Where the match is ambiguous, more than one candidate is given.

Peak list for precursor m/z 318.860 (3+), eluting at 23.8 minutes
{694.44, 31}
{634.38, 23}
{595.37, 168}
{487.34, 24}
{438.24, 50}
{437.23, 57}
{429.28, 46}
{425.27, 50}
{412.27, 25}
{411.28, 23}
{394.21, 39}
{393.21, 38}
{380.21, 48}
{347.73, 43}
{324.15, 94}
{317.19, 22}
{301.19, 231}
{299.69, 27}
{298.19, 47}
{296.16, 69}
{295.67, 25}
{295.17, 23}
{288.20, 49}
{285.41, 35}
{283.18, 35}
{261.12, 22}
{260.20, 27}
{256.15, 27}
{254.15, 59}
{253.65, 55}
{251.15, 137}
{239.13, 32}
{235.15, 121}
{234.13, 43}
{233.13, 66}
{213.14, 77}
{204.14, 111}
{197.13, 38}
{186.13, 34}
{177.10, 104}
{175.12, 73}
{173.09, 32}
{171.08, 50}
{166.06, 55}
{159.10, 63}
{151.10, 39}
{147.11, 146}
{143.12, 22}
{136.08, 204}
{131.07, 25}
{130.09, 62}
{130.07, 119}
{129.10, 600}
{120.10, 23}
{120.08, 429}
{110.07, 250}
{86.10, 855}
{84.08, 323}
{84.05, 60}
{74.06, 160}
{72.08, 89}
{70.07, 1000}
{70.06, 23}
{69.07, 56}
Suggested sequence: PYVGIHLR (less likely, 30%)
Ions assigned: 70.07 (immonium P) | 86.10 (immonium L/I) | 110.07 (immonium H) | 136.08 (immonium Y) | 595.37 (y(5)) | 251.15 (int IH) | 72.08 (immonium V) | 213.14 (y(3)(2+)) | 175.12 (y(1)) | 233.13 (a(2)) | 425.27 (y(3)) | 288.20 (y(2)) | 298.19 (y(5)(2+)) | 347.73 (y(6)(2+)) | 694.44 (y(6)) | 261.12 (b(2))

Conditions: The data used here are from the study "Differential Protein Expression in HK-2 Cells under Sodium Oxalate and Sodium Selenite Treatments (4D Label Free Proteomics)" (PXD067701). Species: Homo sapiens. The enzyme used for digestion was trypsin. Recorded with HCD fragmentation (instrument: Q Exactive).